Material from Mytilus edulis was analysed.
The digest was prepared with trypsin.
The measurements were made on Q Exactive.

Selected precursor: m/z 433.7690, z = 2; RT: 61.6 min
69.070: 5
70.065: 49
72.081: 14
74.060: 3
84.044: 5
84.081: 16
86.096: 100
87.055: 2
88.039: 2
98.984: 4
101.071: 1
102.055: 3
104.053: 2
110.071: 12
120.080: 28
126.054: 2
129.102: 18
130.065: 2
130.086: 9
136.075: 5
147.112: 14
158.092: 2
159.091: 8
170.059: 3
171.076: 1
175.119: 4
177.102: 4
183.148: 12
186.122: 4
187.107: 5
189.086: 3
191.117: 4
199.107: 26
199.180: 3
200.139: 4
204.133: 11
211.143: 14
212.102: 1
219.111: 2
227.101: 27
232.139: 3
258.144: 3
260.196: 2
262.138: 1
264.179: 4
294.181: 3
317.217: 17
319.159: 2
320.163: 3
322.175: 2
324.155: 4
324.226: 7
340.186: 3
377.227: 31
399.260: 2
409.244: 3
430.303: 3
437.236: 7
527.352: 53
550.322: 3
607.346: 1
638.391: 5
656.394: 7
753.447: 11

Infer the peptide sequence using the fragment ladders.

At charge 2+, a precursor m/z of 433.7690 gives a neutral mass of 865.523 Da.

y series read C-terminus first; origin at water plus a proton (19.018):
y1 147.112: +128.094 = K
y2 204.133: +57.021 = G
y3 317.217: +113.084 = L/I
y4 430.303: +113.086 = L/I
y5 527.352: +97.049 = P
y6 656.394: +129.042 = E
y7 753.447: +97.053 = P
MH+ exceeds the last y ion by 113.08, corresponding to L/I

b series from the N-terminal end, starting value H+ (1.007):
b2 211.143: +210.136 = a gap that fits L/I + P (order open)
b3 340.186: +129.043 = E
b4 437.236: +97.050 = P
b5 550.322: +113.086 = L/I
MH+ - H2O - last b ion: 298.20 = unidentified residues

Matched peptide: IPEPILGK. Calculated mass: 865.527 Da. These steps cannot tell L from I.

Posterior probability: 0.99
Marked peaks: imm. P 70.065, imm. E-H2O 84.044, imm. K-NH3 84.081, imm. L/I 86.096, imm. E 102.055, y(1)-H2O 129.102, y(1)-NH3 130.086, y(1) 147.112, a(2) 183.148, y(2)-H2O 186.122, y(2)-NH3 187.107, internal PE-CO 199.107, y(2) 204.133, b(2) 211.143, internal PE 227.101, y(5)++ 264.179, y(3) 317.217, b(3)-H2O 322.175, internal PEP 324.155, internal PIL 324.226, b(3) 340.186, y(7)++ 377.227, a(4) 409.244, y(4) 430.303, b(4) 437.236, y(5) 527.352, b(5) 550.322, internal PEPILG 607.346, y(6) 656.394, y(7) 753.447